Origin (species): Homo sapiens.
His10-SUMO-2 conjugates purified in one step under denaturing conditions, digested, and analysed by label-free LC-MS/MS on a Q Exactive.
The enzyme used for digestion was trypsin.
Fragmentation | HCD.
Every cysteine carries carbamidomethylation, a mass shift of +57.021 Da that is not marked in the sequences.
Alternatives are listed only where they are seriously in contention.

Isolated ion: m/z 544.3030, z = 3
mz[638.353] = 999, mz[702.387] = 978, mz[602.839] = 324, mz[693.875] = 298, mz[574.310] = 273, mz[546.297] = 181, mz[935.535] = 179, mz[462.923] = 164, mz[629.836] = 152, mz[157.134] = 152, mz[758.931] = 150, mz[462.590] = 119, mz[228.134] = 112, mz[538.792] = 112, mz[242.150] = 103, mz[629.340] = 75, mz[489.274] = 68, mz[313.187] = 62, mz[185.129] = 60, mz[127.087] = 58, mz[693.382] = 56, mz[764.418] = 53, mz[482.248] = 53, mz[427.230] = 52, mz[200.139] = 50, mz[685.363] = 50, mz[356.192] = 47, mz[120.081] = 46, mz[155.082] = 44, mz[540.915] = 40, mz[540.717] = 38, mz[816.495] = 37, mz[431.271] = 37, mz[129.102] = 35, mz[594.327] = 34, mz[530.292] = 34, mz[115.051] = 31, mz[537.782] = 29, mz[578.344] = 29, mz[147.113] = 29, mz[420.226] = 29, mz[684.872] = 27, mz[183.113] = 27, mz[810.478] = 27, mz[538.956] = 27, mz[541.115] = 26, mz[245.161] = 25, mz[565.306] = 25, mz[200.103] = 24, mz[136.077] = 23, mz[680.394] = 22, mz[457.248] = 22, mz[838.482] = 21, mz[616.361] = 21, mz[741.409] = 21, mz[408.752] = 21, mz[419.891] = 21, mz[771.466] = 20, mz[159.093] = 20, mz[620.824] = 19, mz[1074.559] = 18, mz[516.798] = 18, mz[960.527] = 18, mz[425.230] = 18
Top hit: [+43.0058]-AIQALNGRWFAGRK - 99%
Modifications: carbamylation on the N-terminus; Elemental formula: C73H115N25O18; Cleavages seen: 10 of 13; From protein: Poly(U)-binding-splicing factor PUF60 (PUF60, Q9UHX1); Residues: 528-541; Species: Homo sapiens; Measured neutral mass: 1629.887 Da
Fragment annotation:
* 638.353 = y11^2
* 702.387 = y12^2
* 602.839 = y10^2
* 693.875 = y12-17^2
* 546.297 = y9^2
* 629.836 = y11-17^2
* 157.134 = internal AL-28
* 758.931 = y13^2
* 228.134 = b2
* 242.150 = internal IQ
* 489.274 = y8^2
* 313.187 = internal IQA
* 185.129 = internal AL
* 764.418 = y6
* 427.230 = b4
* 200.139 = a2
* 356.192 = b3
* 120.081 = immonium F
* 431.271 = y4
* 129.102 = y1-18
* 594.327 = y10-17^2
* 115.051 = b1
* 537.782 = y9-17^2
* 578.344 = y5
* 147.113 = y1
* 200.103 = internal QA
* 159.093 = immonium W
* 1074.559 = y9-17
* 960.527 = y8-17